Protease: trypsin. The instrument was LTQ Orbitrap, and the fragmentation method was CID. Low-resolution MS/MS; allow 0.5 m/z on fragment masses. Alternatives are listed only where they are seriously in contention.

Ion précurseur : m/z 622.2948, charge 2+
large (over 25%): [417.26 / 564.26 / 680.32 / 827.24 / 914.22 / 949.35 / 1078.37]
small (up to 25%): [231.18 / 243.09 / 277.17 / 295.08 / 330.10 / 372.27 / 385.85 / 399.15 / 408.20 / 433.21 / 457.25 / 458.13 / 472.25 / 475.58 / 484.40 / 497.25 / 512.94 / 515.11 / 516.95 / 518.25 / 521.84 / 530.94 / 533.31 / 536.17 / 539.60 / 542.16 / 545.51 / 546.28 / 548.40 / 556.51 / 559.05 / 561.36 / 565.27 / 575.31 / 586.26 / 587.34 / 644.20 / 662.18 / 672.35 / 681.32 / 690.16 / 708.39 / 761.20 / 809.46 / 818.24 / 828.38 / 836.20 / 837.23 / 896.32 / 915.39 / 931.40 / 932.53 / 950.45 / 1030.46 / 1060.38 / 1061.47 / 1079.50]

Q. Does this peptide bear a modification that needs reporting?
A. Nope.

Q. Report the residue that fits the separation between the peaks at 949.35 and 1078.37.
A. The interval measures 129.02 and matches glutamate (E), residue mass 129.04.

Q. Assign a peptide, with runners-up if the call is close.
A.
#1 TDLSFGSQIEF: 0.99

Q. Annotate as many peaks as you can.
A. y2-18 = 277.17, y2 = 295.08, b3 = 330.10, b4-18 = 399.15, y3 = 408.20, b4 = 417.26, y4-18 = 518.25, y4 = 536.17, b5-18 = 546.28, b5 = 564.26, b5 13C = 565.27, y6-18 = 662.18, y6 = 680.32, y6 13C = 681.32, b7-18 = 690.16, b7 = 708.39, y7-18 = 809.46, b8-18 = 818.24, y7 = 827.24, y7 13C = 828.38, b8 = 836.20, b8 13C = 837.23, y8-18 = 896.32, y8 = 914.22, y8 13C = 915.39, b9-18 = 931.40, b9-18 13C = 932.53, b9 = 949.35, b9 13C = 950.45, b10-18 = 1060.38, b10 = 1078.37, b10 13C = 1079.50

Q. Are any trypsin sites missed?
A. Missed sites: 0.

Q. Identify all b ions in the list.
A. b3, b4, b5, b7, b8, b9 and b10.